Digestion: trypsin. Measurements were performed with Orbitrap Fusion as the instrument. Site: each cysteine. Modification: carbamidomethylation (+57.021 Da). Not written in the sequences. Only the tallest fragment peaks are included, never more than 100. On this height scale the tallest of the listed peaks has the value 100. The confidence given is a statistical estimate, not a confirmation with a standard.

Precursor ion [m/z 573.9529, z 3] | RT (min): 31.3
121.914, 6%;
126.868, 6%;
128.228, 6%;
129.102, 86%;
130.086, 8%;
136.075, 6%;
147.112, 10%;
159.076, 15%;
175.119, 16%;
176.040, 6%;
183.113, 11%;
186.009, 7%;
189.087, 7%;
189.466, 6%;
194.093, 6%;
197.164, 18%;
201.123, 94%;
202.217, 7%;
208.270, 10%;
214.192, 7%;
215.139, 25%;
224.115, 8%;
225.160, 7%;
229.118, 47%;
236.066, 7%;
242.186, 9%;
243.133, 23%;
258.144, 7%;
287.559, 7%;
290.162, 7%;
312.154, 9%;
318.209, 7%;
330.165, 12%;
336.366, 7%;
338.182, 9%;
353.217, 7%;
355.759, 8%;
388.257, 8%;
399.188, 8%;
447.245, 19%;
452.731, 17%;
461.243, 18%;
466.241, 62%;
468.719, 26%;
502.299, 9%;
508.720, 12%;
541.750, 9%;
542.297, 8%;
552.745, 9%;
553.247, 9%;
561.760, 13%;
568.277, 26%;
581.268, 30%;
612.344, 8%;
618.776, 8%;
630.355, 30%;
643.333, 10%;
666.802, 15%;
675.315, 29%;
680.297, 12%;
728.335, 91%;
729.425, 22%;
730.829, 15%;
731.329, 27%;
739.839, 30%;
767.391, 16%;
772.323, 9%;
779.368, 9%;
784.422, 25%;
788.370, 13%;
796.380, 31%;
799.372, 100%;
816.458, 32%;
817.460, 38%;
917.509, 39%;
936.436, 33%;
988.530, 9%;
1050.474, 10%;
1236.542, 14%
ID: KLEIDANHAFDQYR
Confidence: 99%
Modified residues: none
Molecular formula: C76H114N22O24
Mass error: -0.4 ppm
Cleavages seen: 12 of 13
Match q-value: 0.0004
Stretches of unproven order: D5-A6
Matched peaks: immonium Y (136.075), y1 (175.119), internal ID-CO (201.123), a2 (214.192), internal LE-CO (215.139), b2-NH3 (225.160), internal ID (229.118), b2 (242.186), internal LE (243.133), y2 (338.182), b3-H2O (353.217), b8-NH3^2 (452.731), b8^2 (461.243), y3 (466.241), y7^2 (468.719), y9-NH3^2 (552.745), y9-NH3^2 13C (553.247), prec-NH3^3 (568.277), y4 (581.268), y10^2 (618.776), y11-NH3^2 (666.802), y11^2 (675.315), y5 (728.335), y12-H2O^2 (730.829), y12-NH3^2 (731.329), y12^2 (739.839), b7-NH3 (767.391), b7 (784.422), y13^2 (796.380), y6 (799.372), y7 (936.436), y8 (1050.474), y10 (1236.542)